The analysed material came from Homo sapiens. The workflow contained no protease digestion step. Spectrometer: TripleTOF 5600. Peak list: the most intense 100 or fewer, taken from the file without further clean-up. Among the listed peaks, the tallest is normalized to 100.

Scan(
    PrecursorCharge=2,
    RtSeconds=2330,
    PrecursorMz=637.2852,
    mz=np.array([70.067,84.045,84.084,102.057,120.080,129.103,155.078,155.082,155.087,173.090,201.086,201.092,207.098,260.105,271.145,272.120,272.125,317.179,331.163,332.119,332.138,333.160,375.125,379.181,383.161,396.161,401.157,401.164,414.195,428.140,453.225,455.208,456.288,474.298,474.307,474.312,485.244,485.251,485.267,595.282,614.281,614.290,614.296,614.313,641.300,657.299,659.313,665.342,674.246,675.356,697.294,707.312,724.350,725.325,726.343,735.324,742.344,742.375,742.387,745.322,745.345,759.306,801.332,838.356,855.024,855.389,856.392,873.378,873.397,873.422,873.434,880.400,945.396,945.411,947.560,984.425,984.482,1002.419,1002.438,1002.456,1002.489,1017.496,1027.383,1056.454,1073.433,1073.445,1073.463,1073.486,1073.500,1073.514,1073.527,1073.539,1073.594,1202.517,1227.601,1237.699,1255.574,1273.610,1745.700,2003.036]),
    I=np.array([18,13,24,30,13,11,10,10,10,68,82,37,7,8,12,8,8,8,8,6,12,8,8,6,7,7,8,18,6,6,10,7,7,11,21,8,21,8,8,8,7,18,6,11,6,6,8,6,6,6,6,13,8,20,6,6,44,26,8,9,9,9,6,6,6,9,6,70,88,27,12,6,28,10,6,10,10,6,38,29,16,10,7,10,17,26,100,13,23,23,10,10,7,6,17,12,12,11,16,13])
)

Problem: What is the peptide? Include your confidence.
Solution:
1. AEAEMQERYF [99%]

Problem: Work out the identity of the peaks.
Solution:
84.05 E-H2O immonium
120.08 F immonium
173.09 a2
201.09 b2
272.13 b3
383.16 b4-H2O
401.16 b4
485.25 y3
614.30 y4
724.35 y5-H2O
725.33 y5-NH3
742.34 y5
855.39 y6-H2O
856.39 y6-H2O isotope
873.40 y6
945.41 b8
984.43 y7-H2O
1002.44 y7
1056.45 y8-NH3
1073.46 y8
1202.52 y9